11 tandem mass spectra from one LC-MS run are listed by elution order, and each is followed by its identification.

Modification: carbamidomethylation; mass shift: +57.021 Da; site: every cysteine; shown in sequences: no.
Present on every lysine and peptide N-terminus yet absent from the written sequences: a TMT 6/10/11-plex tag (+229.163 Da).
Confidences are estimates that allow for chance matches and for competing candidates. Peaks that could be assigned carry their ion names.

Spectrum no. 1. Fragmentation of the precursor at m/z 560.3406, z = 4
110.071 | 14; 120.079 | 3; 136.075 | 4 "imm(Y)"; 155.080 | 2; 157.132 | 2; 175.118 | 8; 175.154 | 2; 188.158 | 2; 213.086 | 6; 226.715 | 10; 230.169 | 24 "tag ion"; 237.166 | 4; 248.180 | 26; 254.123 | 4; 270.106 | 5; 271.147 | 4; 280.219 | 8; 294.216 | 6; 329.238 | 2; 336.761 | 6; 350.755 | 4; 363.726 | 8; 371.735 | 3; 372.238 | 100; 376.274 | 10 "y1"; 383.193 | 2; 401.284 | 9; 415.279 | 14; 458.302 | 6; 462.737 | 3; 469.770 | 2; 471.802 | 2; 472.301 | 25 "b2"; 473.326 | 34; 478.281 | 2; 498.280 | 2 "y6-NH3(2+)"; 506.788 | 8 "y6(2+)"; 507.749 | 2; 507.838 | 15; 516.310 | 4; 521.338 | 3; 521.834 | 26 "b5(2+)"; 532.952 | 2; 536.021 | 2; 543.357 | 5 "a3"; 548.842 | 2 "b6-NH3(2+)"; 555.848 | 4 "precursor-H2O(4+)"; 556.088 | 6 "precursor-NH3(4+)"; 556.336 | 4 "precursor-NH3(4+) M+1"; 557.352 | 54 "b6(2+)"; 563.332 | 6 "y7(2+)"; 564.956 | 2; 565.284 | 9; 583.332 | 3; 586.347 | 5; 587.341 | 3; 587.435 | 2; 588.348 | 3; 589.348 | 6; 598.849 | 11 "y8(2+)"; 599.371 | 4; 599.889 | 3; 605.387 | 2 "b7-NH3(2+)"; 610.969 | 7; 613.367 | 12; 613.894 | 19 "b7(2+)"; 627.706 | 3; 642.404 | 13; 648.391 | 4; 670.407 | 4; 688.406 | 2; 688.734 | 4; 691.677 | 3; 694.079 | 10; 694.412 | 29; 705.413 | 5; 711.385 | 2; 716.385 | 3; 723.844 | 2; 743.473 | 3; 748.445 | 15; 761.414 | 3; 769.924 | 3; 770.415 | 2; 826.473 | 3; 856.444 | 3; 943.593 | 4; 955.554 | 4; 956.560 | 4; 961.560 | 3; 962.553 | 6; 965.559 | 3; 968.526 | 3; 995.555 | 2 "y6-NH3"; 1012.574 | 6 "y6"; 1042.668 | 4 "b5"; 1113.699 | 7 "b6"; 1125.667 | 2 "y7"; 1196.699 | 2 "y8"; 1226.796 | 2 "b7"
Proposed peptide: IEVKNALVNM(+15.99)YLK [high, 90%]

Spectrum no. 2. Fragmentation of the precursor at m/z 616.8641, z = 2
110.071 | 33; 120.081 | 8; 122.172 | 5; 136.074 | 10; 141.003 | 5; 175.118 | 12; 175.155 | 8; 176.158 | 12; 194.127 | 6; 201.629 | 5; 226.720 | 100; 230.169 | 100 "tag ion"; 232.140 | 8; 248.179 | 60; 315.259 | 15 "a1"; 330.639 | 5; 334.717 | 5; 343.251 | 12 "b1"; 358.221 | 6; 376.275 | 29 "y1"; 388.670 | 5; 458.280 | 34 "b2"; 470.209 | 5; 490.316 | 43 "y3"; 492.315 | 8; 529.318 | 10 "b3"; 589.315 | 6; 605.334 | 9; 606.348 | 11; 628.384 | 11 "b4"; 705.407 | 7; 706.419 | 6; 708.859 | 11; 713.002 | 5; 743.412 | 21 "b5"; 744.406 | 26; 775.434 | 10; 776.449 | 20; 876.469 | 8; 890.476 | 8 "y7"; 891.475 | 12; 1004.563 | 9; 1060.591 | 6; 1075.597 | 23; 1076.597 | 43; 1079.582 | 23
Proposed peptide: LDAVDGGK [very high, 99%]

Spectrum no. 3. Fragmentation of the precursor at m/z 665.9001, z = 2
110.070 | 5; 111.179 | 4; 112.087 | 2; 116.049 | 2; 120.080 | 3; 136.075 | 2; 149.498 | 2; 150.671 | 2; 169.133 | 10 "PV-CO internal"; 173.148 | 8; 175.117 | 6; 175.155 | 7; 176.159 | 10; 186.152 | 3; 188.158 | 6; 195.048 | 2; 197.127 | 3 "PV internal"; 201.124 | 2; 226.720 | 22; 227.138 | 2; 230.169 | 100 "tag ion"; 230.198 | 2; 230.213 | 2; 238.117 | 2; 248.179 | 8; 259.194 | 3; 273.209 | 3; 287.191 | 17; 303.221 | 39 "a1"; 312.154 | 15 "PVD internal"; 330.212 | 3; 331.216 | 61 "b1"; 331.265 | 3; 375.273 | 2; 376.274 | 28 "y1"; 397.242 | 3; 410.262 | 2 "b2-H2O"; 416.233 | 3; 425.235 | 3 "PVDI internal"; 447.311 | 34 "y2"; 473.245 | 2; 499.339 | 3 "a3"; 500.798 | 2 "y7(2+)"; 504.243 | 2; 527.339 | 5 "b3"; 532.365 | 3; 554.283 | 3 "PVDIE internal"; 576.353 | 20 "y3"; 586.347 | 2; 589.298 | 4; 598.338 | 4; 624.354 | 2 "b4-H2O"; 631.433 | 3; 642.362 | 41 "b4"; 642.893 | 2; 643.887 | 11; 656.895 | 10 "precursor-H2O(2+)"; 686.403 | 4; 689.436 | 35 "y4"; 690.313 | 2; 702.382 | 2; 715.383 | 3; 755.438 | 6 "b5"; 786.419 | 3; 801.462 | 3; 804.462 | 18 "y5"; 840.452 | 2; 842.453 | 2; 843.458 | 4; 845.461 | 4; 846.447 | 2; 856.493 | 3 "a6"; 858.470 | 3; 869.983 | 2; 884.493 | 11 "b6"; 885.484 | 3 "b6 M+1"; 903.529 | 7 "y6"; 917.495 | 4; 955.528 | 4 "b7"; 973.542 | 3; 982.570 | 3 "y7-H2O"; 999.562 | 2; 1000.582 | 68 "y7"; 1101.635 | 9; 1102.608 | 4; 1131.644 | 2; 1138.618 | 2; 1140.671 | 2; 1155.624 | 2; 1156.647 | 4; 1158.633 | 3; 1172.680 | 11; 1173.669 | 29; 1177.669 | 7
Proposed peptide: TPVDIEAK [very high, 99%]

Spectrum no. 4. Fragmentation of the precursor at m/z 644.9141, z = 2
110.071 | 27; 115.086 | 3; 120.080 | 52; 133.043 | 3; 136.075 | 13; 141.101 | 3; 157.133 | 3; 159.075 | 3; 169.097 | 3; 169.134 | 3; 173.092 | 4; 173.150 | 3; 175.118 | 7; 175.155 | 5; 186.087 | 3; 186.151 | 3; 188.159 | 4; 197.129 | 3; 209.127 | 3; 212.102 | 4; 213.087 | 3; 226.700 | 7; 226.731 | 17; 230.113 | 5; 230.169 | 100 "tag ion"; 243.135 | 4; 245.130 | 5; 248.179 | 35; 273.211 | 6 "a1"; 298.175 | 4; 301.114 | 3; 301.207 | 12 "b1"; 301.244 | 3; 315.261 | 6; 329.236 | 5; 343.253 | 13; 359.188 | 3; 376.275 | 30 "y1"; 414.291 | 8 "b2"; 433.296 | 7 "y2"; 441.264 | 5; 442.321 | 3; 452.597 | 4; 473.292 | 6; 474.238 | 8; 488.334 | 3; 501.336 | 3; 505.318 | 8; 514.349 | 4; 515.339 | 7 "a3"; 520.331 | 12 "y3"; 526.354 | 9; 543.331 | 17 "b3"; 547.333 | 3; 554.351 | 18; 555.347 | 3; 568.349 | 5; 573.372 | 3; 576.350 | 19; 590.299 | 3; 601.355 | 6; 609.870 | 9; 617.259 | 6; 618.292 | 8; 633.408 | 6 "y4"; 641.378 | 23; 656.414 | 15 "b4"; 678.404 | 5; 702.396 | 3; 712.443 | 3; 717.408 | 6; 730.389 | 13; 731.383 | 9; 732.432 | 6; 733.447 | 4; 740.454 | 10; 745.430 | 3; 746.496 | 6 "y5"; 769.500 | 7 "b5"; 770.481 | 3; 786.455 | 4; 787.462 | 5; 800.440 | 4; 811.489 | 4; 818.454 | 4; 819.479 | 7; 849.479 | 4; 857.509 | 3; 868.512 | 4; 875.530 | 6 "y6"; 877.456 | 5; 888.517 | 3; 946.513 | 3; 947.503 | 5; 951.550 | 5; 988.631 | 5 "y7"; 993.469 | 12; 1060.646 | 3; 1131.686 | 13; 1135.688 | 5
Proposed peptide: ALELLSGK [very high, 99%]

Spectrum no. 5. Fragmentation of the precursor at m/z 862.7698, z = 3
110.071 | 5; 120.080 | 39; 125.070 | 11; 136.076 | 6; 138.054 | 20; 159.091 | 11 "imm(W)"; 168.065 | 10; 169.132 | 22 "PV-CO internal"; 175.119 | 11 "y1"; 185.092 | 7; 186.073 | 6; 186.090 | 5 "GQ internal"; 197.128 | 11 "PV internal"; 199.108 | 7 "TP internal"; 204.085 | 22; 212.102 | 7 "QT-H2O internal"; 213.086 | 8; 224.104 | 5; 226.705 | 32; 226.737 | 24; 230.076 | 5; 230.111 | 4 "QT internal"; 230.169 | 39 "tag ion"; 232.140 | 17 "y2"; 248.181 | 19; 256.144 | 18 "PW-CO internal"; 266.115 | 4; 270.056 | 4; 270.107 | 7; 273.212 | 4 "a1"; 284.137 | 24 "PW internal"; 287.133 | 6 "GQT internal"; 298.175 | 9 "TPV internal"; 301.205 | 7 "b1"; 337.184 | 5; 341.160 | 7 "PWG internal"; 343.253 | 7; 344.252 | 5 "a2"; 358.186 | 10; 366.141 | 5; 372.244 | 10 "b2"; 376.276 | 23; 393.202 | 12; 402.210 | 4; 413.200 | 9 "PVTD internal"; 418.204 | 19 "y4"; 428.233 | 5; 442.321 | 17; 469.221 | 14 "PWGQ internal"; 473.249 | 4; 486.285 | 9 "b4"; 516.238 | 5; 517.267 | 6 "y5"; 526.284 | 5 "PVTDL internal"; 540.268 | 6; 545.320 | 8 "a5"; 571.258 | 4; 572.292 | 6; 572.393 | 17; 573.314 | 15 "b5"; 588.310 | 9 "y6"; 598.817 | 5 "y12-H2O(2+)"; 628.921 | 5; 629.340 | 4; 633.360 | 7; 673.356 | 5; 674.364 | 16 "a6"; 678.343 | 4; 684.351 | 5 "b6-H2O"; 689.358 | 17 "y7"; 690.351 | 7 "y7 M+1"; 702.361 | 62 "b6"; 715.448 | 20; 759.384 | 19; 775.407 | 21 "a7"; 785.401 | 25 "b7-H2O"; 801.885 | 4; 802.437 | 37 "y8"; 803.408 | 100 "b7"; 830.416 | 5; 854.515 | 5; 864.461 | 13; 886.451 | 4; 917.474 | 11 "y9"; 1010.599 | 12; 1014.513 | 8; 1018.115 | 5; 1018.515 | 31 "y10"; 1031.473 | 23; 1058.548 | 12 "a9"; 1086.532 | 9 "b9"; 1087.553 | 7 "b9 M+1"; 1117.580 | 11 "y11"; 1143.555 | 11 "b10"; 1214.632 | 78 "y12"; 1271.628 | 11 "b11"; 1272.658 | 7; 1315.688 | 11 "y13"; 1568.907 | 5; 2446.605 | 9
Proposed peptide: AAGGSETPWGQTPVTDLTAVGEGR [very high, 99%]

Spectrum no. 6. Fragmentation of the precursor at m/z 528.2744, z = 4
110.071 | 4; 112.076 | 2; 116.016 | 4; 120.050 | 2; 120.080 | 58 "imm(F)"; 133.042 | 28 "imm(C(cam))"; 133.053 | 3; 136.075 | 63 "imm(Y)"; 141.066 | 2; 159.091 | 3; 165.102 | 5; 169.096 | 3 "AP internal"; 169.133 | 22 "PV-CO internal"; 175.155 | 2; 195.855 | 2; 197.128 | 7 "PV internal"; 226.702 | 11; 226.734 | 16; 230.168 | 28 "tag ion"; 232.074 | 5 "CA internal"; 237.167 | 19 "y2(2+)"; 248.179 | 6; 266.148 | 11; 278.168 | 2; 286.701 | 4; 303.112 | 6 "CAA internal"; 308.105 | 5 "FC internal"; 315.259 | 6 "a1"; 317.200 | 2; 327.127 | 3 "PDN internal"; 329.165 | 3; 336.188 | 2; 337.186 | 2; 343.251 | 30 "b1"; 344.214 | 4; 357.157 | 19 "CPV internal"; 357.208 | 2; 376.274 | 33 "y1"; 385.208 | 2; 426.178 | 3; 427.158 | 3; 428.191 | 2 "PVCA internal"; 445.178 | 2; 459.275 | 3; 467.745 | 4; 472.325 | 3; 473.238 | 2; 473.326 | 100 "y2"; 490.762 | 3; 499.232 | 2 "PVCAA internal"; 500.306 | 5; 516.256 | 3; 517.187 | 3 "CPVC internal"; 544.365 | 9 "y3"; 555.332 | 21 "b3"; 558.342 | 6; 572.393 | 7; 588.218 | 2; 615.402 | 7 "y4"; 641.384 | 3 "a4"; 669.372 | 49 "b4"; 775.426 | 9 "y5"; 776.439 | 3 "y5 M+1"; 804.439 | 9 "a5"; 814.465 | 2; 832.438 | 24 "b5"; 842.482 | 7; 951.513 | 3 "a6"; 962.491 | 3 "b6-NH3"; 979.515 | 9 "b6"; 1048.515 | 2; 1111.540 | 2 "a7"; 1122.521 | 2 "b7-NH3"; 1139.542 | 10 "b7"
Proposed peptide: LPDNYFCPVCAAPK [very high, 99%]

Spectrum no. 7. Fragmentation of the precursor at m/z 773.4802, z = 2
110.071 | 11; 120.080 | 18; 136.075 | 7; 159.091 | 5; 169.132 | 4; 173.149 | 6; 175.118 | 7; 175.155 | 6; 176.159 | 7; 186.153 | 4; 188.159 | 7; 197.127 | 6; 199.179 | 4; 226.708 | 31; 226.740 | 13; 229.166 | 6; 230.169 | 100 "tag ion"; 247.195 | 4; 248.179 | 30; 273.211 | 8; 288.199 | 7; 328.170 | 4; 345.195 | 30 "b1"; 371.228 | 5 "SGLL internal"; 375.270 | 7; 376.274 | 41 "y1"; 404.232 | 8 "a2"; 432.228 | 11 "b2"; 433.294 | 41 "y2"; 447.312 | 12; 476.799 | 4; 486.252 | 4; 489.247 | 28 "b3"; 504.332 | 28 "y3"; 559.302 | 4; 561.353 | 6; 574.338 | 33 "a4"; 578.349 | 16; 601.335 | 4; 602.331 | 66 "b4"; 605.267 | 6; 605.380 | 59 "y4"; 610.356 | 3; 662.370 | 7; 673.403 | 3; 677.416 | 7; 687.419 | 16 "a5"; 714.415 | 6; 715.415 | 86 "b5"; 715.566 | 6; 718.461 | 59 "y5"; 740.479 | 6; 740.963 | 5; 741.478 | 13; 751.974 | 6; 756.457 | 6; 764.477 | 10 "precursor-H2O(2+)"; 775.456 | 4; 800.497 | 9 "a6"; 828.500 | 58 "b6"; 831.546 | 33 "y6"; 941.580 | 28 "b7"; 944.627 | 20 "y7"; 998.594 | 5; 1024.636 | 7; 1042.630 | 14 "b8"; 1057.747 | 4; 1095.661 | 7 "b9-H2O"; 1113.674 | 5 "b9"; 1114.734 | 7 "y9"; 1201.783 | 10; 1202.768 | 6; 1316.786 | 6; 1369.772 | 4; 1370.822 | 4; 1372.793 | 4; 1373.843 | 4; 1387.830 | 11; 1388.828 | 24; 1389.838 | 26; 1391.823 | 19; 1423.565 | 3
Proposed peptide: DSGLLILTAGK [very high, 99%]

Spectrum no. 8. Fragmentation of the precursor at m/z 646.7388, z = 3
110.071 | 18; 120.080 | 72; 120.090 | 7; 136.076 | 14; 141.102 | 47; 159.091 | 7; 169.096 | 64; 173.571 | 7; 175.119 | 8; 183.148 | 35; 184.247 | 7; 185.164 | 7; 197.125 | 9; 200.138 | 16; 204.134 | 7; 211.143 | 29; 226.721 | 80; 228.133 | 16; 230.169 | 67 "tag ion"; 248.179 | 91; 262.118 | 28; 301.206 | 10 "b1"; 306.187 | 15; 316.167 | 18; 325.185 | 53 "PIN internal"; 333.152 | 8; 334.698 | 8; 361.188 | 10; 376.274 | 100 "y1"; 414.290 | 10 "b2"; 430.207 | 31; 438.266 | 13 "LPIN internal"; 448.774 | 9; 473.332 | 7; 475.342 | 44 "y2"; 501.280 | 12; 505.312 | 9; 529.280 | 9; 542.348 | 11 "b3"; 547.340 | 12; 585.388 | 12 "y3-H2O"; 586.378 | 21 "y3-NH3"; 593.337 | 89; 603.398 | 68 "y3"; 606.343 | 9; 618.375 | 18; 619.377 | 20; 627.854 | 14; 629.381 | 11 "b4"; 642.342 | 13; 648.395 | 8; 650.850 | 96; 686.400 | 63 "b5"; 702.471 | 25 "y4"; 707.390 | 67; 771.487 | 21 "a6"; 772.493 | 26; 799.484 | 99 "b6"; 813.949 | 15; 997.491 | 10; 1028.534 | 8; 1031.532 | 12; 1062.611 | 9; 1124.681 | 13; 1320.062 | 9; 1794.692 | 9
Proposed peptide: AIQSGLPINLVQVK [very high, 99%]

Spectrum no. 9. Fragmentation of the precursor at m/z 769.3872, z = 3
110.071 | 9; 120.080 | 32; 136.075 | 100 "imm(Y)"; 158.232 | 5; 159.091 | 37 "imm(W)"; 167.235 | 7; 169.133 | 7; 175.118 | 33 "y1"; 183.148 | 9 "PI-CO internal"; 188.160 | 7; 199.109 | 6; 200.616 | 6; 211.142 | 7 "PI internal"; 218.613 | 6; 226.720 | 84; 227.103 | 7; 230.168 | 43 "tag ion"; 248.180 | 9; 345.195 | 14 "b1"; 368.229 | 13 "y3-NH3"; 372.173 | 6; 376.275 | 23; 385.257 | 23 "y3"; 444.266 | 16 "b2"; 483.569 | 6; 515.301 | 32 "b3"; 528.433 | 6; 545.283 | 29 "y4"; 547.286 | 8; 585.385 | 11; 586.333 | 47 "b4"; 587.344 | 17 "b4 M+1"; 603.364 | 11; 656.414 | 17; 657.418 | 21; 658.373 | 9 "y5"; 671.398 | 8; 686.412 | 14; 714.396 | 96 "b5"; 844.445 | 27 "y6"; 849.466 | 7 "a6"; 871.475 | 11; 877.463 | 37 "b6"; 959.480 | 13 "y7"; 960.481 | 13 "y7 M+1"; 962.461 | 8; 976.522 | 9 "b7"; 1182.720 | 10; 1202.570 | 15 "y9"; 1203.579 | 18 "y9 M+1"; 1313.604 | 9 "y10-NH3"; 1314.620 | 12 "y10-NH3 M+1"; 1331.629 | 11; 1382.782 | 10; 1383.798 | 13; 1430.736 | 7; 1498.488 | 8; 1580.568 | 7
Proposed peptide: DVAAQYVQGWDWICPIR [very high, 99%]

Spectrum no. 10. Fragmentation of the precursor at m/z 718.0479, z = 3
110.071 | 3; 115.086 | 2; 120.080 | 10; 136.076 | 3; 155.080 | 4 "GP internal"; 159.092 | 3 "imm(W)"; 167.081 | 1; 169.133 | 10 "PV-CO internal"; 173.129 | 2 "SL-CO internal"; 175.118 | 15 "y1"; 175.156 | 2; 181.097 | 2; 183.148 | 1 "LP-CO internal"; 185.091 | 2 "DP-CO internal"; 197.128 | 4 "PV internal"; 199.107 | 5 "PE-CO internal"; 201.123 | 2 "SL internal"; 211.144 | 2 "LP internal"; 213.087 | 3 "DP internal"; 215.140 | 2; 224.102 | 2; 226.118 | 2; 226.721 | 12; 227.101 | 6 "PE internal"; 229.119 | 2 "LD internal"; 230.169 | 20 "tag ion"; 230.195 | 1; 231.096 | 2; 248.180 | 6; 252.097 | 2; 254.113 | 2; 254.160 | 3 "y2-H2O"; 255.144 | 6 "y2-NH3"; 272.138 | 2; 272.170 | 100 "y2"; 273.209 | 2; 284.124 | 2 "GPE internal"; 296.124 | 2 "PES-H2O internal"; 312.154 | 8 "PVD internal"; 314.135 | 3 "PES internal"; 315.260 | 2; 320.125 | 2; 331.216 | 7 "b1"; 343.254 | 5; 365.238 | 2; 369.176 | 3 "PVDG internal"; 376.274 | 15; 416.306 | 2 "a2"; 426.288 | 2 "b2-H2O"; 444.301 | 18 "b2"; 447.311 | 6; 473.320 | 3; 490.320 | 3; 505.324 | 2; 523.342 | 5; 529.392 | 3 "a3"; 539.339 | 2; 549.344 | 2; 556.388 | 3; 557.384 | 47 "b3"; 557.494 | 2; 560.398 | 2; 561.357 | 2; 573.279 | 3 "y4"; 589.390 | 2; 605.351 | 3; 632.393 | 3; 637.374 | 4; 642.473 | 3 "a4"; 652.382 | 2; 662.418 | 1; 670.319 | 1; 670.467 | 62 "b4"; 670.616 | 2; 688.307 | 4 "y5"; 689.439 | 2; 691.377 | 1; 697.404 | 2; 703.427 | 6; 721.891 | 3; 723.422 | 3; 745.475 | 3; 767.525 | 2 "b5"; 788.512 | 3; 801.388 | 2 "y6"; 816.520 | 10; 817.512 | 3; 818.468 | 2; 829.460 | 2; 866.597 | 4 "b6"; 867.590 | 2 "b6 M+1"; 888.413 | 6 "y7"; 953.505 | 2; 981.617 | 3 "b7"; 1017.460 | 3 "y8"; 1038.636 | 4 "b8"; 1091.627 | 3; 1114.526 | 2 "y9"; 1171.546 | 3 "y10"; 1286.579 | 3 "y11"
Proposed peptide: TILLPVDGPESLDWDPR [very high, 99%]

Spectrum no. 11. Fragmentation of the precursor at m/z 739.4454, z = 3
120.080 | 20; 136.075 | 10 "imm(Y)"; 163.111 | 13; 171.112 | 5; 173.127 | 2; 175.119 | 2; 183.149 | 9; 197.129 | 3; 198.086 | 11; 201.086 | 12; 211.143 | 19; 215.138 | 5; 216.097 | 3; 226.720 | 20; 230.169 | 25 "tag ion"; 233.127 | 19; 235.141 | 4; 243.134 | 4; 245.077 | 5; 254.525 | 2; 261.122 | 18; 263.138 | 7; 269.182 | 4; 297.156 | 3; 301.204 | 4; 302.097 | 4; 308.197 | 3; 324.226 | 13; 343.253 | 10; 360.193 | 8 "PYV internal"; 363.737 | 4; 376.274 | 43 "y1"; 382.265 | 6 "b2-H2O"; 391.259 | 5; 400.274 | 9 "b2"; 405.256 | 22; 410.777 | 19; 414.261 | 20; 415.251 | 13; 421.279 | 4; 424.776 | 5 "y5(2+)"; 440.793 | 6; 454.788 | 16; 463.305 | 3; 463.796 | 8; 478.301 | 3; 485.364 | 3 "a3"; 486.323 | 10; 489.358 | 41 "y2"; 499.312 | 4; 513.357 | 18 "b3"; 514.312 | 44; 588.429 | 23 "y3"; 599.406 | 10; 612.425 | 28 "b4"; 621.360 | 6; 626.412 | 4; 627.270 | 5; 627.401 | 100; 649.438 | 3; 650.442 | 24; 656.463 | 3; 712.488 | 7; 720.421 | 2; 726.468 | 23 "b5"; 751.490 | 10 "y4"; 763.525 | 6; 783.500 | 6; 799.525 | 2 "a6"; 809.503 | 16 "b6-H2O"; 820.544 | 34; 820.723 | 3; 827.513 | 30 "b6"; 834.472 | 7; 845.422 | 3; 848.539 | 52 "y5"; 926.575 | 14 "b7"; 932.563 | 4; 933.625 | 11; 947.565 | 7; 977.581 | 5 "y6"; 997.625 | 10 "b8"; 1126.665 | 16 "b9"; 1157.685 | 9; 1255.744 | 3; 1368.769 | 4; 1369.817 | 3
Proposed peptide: GILVNTVAELEPYVLK [very high, 99%]

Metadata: Organism: Arabidopsis thaliana. Sample conditions: material: whole seedlings. Proteins were subjected to digestion with trypsin. MS2 spectra: HCD, acquired on Q Exactive.